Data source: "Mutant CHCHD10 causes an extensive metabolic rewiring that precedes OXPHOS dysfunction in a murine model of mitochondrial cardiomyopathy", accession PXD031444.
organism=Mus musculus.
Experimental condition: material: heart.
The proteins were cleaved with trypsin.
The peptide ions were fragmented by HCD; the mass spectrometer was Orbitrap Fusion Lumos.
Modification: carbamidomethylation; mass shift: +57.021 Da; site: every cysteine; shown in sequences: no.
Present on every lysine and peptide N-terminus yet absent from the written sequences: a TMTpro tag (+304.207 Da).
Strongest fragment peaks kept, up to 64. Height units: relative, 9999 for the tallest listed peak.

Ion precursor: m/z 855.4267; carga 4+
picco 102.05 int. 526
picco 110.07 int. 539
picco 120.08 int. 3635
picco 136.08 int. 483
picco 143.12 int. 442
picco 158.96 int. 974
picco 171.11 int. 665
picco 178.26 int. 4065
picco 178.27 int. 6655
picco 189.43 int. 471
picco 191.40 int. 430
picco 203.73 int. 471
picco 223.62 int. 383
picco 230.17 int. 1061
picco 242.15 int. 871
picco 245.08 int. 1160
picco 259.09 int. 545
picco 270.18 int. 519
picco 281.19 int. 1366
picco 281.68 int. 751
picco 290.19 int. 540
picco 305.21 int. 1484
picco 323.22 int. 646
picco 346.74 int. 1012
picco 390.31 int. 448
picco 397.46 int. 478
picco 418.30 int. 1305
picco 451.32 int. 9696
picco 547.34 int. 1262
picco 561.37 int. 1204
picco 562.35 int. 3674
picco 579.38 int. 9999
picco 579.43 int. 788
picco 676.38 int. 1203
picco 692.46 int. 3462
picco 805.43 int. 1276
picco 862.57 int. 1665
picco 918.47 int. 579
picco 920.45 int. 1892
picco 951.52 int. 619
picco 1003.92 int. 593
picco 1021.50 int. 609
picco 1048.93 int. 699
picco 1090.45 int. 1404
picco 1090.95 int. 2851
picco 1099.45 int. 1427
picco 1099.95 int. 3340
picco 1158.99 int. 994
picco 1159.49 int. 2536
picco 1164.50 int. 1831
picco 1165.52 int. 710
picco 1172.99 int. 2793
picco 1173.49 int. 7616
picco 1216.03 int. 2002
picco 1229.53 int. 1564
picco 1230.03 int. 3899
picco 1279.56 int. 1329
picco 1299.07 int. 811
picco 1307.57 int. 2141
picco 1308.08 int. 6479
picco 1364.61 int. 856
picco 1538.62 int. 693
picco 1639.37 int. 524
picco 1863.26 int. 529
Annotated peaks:
* 451.32 = y1
* 579.38 = y2
* 290.19 = y2++
* 692.46 = y3
* 346.74 = y3++
* 862.57 = y5
* 418.30 = b1
* 547.34 = b2
* 676.38 = b3
* 805.43 = b4
* 920.45 = b5
* 1048.93 = b15++
* 1099.45 = b16++
* 1172.99 = b17++
* 1229.53 = b18++
* 1307.57 = b20++
* 561.37 = y2-H2O
* 562.35 = y2-NH3
* 281.68 = y2-NH3++
* 1090.45 = b16-H2O++
* 1090.95 = b16-NH3++
* 1299.07 = b20-NH3++
* 390.31 = a1
* 143.12 = internal GL-CO
* 171.11 = internal GL
* 242.15 = internal IQ
* 245.08 = internal ED
* 259.09 = internal EE
* 270.18 = internal LVG
* 102.05 = immonium E
* 120.08 = immonium F
* 305.21 = whole tag
* 1099.95 = b16++ 13C
* 1173.49 = b17++ 13C
* 1230.03 = b18++ 13C
* 1308.08 = b20++ 13C
Top candidate: LEEEDEDEEDGERGCTFLVGLIQK (prob. 99%)
Modifications: only the fixed ones; Bonds covered: 14 of 23; Stretches of unproven order: E6-C15